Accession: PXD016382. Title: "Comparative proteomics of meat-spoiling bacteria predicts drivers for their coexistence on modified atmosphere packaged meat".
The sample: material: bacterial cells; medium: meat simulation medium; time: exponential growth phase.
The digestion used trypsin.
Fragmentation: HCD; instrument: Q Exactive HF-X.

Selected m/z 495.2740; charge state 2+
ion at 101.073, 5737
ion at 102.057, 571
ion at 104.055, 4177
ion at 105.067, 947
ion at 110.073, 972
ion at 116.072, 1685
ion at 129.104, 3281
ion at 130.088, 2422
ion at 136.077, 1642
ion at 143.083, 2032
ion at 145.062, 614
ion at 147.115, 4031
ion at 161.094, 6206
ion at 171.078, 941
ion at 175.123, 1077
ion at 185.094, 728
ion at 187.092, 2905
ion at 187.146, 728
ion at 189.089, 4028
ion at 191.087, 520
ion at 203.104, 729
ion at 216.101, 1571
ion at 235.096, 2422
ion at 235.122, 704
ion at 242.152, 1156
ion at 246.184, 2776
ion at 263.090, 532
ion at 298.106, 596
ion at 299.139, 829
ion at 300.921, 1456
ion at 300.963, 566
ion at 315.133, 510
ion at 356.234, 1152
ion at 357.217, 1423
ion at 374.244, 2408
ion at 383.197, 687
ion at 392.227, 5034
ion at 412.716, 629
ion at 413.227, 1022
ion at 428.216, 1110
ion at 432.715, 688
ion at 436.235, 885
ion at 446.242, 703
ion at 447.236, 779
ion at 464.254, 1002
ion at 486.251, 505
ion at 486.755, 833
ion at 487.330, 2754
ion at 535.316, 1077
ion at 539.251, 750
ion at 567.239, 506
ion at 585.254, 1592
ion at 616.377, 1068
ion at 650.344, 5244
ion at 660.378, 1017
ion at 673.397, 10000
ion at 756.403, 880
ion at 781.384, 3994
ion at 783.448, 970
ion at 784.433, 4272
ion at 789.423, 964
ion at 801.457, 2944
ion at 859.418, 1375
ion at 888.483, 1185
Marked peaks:
  147.115 y1
  246.184 y2
  374.244 y3
  487.330 y4
  616.377 y5
  673.397 y6
  801.457 y7
  888.483 y8
  189.089 b2
  129.104 y1-H2O
  130.088 y1-NH3
  356.234 y3-H2O
  357.217 y3-NH3
  783.448 y7-H2O
  784.433 y7-NH3
  392.227 y7-H2O²⁺
  436.235 y8-NH3²⁺
  171.078 b2-H2O
  299.139 b3-H2O
  161.094 a2
  486.755 p-NH3²⁺
  216.101 internal-SQ
  242.152 internal-IQ
  315.133 internal-QGE
  428.216 internal-QGEI
  101.073 Imm-Q
  102.057 Imm-E
Candidates, best first:
1. TSQGEIQVK (confident, 99%)
PTMs: none
Formula: C41H72N12O16
Mass error: +14.7 ppm
Measured neutral mass: 988.533 Da
Order not fixed by the main ion series: none